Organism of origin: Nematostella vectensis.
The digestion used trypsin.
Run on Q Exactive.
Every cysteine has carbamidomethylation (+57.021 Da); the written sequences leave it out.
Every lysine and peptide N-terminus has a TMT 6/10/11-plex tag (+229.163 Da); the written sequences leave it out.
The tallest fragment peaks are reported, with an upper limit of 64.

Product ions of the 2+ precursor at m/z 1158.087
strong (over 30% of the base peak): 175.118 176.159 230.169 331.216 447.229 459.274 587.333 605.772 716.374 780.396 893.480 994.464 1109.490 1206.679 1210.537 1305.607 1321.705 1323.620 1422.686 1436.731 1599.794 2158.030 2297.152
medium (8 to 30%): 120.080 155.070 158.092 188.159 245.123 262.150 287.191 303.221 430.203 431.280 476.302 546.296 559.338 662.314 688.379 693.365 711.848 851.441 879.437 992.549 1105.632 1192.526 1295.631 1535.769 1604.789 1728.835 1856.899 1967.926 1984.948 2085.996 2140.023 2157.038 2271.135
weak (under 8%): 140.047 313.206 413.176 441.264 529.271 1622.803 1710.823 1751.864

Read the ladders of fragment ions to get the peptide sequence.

The precursor ion (m/z 1158.087, charge 2+) has a neutral mass of 2314.159 Da.

y ions in order from the C-terminus, measured from water plus a proton (19.018):
y1 175.118: +156.100 = R
y2 262.150: +87.032 = S
y4 447.229: +185.079 = a gap that fits A + N, or G + Q (order open)
y5 546.296: +99.067 = V
y6 693.365: +147.069 = F
y7 780.396: +87.031 = S
y8 893.480: +113.084 = L/I
y9 992.549: +99.069 = V
y10 1105.632: +113.083 = L/I
y11 1206.679: +101.047 = T
y12 1321.705: +115.026 = D
y13 1436.731: +115.026 = D
y14 1599.794: +163.063 = Y
y15 1728.835: +129.041 = E
y16 1856.899: +128.064 = Q
y17 1984.948: +128.049 = Q
Beyond the last y ion, up to the whole peptide (MH+): 330.22 = T with the terminal +229.16

b ions in order from the N-terminus, measured from a proton (1.007):
b1 331.216: +330.209 = T with the terminal +229.16
b2 459.274: +128.058 = Q
b3 587.333: +128.059 = Q
b4 716.374: +129.041 = E
b5 879.437: +163.063 = Y
b6 994.464: +115.027 = D
b7 1109.490: +115.026 = D
b8 1210.537: +101.047 = T
b9 1323.620: +113.083 = L/I
b10 1422.686: +99.066 = V
b11 1535.769: +113.083 = L/I
b12 1622.803: +87.034 = S

These steps get as far as TQQEYDDTLVLSFV<gap 185.079>SR, leaving the gaps open. Each L may be isoleucine.

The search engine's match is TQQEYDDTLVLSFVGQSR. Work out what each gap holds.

GQ weighs 185.080, for the gap of 185.079.
Calculated mass 2314.164 Da; observed 2314.159 Da.

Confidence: confident, 99%
Assignments:
175.118 → y1
262.150 → y2
447.229 → y4
546.296 → y5
693.365 → y6
780.396 → y7
893.480 → y8
992.549 → y9
1105.632 → y10
1206.679 → y11
1321.705 → y12
1436.731 → y13
1599.794 → y14
1728.835 → y15
1856.899 → y16
1984.948 → y17
331.216 → b1
459.274 → b2
587.333 → b3
716.374 → b4
879.437 → b5
994.464 → b6
1109.490 → b7
1210.537 → b8
1323.620 → b9
1422.686 → b10
1535.769 → b11
1622.803 → b12
158.092 → y1-NH3
245.123 → y2-NH3
430.203 → y4-NH3
529.271 → y5-NH3
1710.823 → y15-H2O
1967.926 → y17-NH3
441.264 → b2-H2O
1192.526 → b8-H2O
1305.607 → b9-H2O
1604.789 → b12-H2O
1751.864 → b13-H2O
303.221 → a1
431.280 → a2
559.338 → a3
688.379 → a4
851.441 → a5
1295.631 → a9
120.080 → Imm-F
230.169 → cleaved tag